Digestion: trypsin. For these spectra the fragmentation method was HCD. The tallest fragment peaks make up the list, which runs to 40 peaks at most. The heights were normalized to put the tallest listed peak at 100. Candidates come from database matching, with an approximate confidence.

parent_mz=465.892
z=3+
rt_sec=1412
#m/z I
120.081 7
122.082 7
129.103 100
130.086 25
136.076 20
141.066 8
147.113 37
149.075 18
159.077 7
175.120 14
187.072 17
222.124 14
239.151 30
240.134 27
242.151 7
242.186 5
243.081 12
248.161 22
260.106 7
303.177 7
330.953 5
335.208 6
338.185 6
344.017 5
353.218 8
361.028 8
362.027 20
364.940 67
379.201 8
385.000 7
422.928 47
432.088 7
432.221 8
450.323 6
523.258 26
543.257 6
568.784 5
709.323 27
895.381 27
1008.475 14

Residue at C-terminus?
Lysine [K].

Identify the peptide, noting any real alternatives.
MQKLGEGEGSMTK (99%)

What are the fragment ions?
129.103 [y1-H2O], 130.086 [y1-NH3], 147.113 [y1], 243.081 [b2-NH3], 248.161 [y2], 260.106 [b2], 379.201 [y3], 523.258 [y5], 568.784 [y11++], 709.323 [y7], 895.381 [y9], 1008.475 [y10]

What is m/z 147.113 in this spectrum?
That peak, m/z 147.113, is y1: the last residue (K), charge 1+.

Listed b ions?
b2.

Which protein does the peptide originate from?
Sorting nexin-5 (SNX5, Q9Y5X3), residues 106 to 118.